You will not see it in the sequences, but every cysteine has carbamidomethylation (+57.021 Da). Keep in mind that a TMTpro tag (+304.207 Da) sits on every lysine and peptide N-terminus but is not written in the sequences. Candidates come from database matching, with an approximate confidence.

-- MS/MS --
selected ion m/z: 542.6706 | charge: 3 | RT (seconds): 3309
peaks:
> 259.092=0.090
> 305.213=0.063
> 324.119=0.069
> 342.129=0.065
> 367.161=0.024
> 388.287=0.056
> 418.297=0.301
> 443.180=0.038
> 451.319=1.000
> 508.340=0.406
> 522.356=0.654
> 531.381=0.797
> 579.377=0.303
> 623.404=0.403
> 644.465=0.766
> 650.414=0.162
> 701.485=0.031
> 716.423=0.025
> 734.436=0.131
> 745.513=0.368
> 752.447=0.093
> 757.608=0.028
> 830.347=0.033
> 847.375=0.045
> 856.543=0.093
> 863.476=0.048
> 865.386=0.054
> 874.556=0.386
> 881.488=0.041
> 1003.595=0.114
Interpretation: LIITEETAK, probability 0.99
Modified residues: only the fixed ones
Chemical formula: C61[13C]14H130N12[15N]4O22
Monoisotopic mass: 1624.9897 Da
Precursor error: +0.2 ppm
Share of listed intensity explained: 80%
Bonds covered: 8 of 8
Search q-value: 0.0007
Protein match: Phenylalanine--tRNA ligase beta subunit (FARSB, Q9NSD9)
Location: 108-116
Protein's organism: Homo sapiens
Residues whose order the peaks leave open: none
Labelled peaks:
  451.319 y1
  531.381 b2
  644.465 b3
  522.356 y2
  623.404 y3
  874.556 b5
  745.513 b4
  418.297 b1
  734.436 y4-H2O
  1003.595 b6
  856.543 b5-H2O
  752.447 y4
  259.092 EE internal
  305.213 tag ion
  863.476 y5-H2O
  881.488 y5

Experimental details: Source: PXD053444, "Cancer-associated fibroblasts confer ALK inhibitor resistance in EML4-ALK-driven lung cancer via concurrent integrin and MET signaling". In terms of species, the sample is from Homo sapiens. The sample: run type: fraction series; extract: whole proteome (no phospho-enrichment); tmt channels: vehicle (DMSO) or ALK inhibitor (AL1), monoculture or coculture with fibroblasts, 4 replicates each; fraction: 17. The protein sample was treated with trypsin for digestion. Recorded on Q Exactive.